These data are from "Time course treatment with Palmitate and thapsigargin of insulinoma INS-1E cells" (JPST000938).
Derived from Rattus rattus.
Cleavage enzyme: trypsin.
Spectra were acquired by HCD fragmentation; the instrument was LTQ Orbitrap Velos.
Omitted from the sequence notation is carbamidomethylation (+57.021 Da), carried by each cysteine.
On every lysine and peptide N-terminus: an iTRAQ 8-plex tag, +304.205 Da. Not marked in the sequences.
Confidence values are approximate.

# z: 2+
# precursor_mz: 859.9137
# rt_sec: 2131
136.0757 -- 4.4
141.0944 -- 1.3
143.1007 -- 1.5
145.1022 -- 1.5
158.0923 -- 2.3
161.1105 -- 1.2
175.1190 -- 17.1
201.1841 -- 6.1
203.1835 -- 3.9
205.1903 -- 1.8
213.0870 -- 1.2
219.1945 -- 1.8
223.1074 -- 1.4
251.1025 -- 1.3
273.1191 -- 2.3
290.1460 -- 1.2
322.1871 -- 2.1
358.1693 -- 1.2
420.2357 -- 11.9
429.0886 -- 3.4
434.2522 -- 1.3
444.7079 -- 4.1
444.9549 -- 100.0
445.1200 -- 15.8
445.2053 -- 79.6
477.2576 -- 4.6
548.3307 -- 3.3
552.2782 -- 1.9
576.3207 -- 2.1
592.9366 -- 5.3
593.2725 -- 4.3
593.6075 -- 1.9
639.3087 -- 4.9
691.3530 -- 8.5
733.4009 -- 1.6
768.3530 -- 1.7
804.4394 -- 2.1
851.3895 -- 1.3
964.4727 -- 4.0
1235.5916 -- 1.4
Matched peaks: 175.1190 (y1+), 290.1460 (y2+), 552.2782 (y4+), 639.3087 (y5+), 768.3530 (y6+), 420.2357 (b1+), 477.2576 (b2+), 576.3207 (b3+), 691.3530 (b4+), 804.4394 (b5+), 158.0923 (y1-NH3+), 273.1191 (y2-NH3+), 964.4727 (y8-CH4SO+), 1235.5916 (y11-CH4SO+), 548.3307 (a3+), 851.3895 (parent-NH3++), 136.0757 (imm(Y))
Sequence: DGVDLM(ox)ESYVDR (99%)